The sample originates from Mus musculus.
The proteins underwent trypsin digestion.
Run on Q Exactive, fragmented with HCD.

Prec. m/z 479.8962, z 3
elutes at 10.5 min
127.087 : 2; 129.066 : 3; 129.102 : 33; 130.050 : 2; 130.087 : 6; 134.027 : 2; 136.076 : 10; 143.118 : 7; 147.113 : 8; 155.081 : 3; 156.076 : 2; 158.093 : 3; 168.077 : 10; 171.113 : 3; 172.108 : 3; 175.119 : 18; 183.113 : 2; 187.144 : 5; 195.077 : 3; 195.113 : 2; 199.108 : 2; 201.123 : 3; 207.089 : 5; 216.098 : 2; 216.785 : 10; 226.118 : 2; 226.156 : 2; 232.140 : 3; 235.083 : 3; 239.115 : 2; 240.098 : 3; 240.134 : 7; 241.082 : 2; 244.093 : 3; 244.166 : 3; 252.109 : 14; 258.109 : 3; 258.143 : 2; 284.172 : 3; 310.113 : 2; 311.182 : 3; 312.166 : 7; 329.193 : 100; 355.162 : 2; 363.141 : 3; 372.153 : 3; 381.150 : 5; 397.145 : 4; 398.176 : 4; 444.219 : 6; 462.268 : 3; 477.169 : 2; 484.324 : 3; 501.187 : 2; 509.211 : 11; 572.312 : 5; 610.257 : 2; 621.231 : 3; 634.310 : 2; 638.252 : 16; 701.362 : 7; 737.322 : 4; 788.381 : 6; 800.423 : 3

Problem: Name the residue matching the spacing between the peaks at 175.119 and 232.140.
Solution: The gap is 57.021, which matches glycine (G), residue mass 57.021.

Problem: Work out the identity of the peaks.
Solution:
ion	m/z
y1	175.12
y2	232.14
y3	329.19
y4	444.22
y5	572.31
y6	701.36
y7	800.42
b2	252.11
b3	381.15
b4	509.21
b5	638.25
b6	737.32
y1-NH3	158.09
y3-H2O	311.18
y3-NH3	312.17
b2-NH3	235.08
b3-H2O	363.14
b5-NH3	621.23
a5	610.26
PG-CO internal	127.09
PG internal	155.08
NE-CO internal	216.10
EQ-H2O internal	240.10
EK-H2O internal	240.13
NE internal	244.09
EQ internal	258.11
EK internal	258.14
NEQ internal	372.15

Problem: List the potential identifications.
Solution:
* HNEQEVEKDPGR: confident

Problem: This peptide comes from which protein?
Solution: DNA ligase 3 (Lig3, P97386), residues 461 to 472.

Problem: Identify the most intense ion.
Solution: Identity of m/z 329.193: y3 - the last 3 residues (PGR), charge 1+.

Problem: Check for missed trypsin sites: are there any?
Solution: The count is 1, after K8.

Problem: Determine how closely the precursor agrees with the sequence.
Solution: By calculation the m/z is 479.8954, which means an error of +1.6 ppm.